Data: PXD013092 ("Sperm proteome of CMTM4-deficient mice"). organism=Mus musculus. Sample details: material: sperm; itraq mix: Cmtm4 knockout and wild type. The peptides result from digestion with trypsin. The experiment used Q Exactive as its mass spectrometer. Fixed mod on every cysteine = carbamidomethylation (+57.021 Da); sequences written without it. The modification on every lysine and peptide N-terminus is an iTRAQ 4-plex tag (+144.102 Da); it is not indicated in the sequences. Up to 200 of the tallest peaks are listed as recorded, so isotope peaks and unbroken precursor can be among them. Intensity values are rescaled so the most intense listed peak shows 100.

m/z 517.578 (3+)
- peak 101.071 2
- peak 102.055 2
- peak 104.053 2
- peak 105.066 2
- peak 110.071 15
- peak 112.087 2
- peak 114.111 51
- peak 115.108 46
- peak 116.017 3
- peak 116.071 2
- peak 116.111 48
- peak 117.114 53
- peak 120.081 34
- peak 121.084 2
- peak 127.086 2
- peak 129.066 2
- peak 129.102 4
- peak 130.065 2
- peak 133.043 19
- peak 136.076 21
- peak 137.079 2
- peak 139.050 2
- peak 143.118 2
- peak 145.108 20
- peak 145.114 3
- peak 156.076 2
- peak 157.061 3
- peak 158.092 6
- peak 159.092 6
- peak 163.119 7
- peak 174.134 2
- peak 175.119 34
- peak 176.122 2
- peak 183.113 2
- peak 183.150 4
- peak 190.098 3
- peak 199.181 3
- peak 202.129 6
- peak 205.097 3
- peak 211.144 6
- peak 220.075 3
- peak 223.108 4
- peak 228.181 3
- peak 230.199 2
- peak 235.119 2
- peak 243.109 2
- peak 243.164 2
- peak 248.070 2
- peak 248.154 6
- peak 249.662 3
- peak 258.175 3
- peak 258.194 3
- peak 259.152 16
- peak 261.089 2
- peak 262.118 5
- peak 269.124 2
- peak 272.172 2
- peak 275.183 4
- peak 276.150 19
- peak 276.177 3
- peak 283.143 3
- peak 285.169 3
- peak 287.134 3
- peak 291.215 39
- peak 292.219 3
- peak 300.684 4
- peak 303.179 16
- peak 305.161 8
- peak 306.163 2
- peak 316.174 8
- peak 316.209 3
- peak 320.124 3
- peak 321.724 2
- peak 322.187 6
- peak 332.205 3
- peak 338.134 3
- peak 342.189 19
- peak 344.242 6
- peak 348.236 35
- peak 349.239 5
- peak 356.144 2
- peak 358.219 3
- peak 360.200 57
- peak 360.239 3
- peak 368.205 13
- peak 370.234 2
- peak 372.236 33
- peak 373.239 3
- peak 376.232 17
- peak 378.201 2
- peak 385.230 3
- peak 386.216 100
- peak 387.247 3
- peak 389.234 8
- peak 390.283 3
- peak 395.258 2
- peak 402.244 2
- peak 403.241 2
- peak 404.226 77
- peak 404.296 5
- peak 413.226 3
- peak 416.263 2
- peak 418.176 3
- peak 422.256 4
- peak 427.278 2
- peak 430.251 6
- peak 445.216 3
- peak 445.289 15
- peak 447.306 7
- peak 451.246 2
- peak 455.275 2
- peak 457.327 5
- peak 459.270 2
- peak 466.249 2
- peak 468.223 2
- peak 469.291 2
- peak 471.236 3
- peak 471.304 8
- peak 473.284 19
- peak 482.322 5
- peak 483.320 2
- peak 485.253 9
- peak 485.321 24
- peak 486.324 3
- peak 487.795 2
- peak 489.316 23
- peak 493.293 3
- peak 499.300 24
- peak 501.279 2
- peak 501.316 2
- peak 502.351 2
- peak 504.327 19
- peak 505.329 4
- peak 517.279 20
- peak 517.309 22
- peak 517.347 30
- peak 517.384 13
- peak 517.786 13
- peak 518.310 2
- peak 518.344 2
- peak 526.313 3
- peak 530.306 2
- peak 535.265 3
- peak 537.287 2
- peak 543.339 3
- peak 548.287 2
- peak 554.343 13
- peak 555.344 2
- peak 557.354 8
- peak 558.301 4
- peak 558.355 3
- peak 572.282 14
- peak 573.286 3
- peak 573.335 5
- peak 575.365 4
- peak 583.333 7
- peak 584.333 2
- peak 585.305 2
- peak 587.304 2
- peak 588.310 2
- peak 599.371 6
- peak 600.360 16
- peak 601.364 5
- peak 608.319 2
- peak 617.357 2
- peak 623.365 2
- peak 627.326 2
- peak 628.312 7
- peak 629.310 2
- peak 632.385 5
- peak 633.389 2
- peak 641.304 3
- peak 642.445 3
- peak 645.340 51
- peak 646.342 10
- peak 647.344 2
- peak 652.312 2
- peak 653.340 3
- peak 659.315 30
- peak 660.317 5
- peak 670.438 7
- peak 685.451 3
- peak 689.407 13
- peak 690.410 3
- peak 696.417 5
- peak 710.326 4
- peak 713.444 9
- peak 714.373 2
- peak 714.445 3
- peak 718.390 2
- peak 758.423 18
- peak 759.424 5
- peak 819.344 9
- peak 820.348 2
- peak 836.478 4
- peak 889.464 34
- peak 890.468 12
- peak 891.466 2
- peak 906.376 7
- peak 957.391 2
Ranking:
  NILCSCSSYFR (very strong, 99%)
Calculated monoisotopic mass: 1549.7139 Da
Explained intensity: 31%
Protein: Kelch-like protein 10 (Klhl10, Q9D5V2)
Taxon: Mus musculus
Neutral mass: 1549.712 Da
Stretches of unproven order: none
Peak annotations: immonium R-NH3 112.087, reporter ion 114.111, reporter ion 115.108, reporter ion 116.111, reporter ion 117.114, immonium F 120.081, immonium F M+1 121.084, immonium C(cam) 133.043, immonium Y 136.076, immonium Y M+1 137.079, tag ion 145.108, y(1)-NH3 158.092, y(1) 175.119, y(1) M+1 176.122, b(1) 259.152, y(2)-NH3 305.161, y(2)-NH3 M+1 306.163, SSY-H2O internal 320.124, y(2) 322.187, SSY internal 338.134, a(2) 344.242, b(2) 372.236, b(2) M+1 373.239, a(3) 457.327, y(3)-NH3 468.223, y(3) 485.253, b(3) 485.321, b(3) M+1 486.324, y(4) 572.282, y(4) M+1 573.286, y(5)-H2O 641.304, y(5) 659.315, y(5) M+1 660.317, b(5)-H2O 714.373, y(6) 819.344, y(6) M+1 820.348, y(7) 906.376